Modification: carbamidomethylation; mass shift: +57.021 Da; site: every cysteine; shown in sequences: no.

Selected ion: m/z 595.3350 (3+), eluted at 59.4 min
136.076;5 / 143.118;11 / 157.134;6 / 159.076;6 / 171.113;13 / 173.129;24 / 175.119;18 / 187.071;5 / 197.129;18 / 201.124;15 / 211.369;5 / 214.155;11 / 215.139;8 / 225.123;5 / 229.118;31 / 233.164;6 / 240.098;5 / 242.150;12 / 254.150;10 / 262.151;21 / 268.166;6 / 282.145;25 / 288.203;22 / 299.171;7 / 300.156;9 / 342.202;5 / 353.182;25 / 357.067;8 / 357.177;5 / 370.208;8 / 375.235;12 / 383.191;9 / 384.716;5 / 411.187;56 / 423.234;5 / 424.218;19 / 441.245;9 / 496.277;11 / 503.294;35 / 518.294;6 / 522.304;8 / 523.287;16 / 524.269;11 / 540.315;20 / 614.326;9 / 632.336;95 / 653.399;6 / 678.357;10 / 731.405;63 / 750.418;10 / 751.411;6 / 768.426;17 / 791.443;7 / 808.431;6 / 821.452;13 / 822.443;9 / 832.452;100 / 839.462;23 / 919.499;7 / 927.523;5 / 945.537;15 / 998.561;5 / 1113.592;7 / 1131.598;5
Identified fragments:
m/z 175.119: y1 +R
m/z 262.151: y2 +S
m/z 375.235: y3 +L
m/z 503.294: y4 +Q
m/z 632.336: y5 +E
m/z 731.405: y6 +V
m/z 832.452: y7 +T
m/z 945.537: y8 +L
m/z 1131.598: y10 +DA
m/z 242.150: b2 +QL
m/z 370.208: b3 +Q
m/z 441.245: b4 +A
m/z 540.315: b5 +V
m/z 653.399: b6 +L
m/z 768.426: b7 +D
m/z 839.462: b8 +A
m/z 614.326: y5-H2O
m/z 927.523: y8-H2O
m/z 998.561: y9-H2O
m/z 1113.592: y10-H2O
m/z 225.123: b2-NH3
m/z 353.182: b3-NH3
m/z 423.234: b4-H2O
m/z 424.218: b4-NH3
m/z 522.304: b5-H2O
m/z 523.287: b5-NH3
m/z 750.418: b7-H2O
m/z 821.452: b8-H2O
m/z 822.443: b8-NH3
m/z 214.155: a2
m/z 143.118: internal AV-CO
m/z 159.076: internal DA-CO
m/z 171.113: internal AV
m/z 173.129: internal TV-CO
m/z 187.071: internal DA
m/z 197.129: internal LT-H2O
m/z 201.124: internal TV
m/z 215.139: internal LT
m/z 229.118: internal LD
m/z 299.171: internal QAV
m/z 300.156: internal LDA
m/z 357.177: internal VEQ
Ranked matches:
1. QLQAVLDALTVEQLSR | 99%
PTMs: none
Chemical formula: C77H134N22O26
Share of listed intensity explained: 76%
Backbone bonds with an ion: 14 of 15
Neutral mass: 1782.983 Da
Order taken from the database: Q1-L2

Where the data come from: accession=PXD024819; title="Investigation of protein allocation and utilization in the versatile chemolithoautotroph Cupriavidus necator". The sample under study is from Cupriavidus necator H16. Recorded for this sample: strain: H16 (DSM 428); genome: GCA_000009285.2; material: whole cells; setting: chemostat steady state; medium: minimal medium, ammonium limitation (fructose carbon source); dilution rate: 0.20 per hour. The digestion used trypsin. Data were collected with HCD fragmentation on Q Exactive HF.